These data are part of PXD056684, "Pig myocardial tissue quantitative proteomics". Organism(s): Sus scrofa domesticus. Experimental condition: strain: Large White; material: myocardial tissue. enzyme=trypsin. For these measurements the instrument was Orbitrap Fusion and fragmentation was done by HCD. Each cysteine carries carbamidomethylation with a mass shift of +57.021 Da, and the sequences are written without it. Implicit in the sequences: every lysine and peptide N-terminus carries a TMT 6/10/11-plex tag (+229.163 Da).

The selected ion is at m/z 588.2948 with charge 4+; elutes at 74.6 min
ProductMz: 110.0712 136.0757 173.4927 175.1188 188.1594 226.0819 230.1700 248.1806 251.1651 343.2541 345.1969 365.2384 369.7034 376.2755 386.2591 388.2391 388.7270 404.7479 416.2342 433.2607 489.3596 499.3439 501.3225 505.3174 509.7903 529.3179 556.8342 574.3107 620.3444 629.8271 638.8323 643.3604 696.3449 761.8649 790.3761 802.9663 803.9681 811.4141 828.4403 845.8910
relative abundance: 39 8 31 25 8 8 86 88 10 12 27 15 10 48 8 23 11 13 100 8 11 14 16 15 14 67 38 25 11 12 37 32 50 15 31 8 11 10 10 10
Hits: {"DAINQGMDEELERDEK": "high"}
Molecular formula: C91[13C]8H162N24[15N]2O37S
Error: -1.0 ppm
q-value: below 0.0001
Protein: Pyruvate dehydrogenase E1 component subunit beta (PDHB, A0A8D1B2N4)
Position in protein: 38-53
Organism: Sus scrofa
Residues the ladder does not order: L11-E12
Matched peaks: 416.23: b2, 230.17: intact tag, 529.32: b3, 696.34: y9++, 376.28: y1, 638.83: y8++, 643.36: b4, 790.38: y11++, 345.20: b1, 574.31: y7++, 388.24: a2, 501.32: a3, 761.86: y10++, 505.32: y2, 509.79: y6++, 629.83: y8-H2O++, 620.34: y3, 388.73: y4++, 811.41: b6-NH3, 828.44: b6, 845.89: y12-NH3++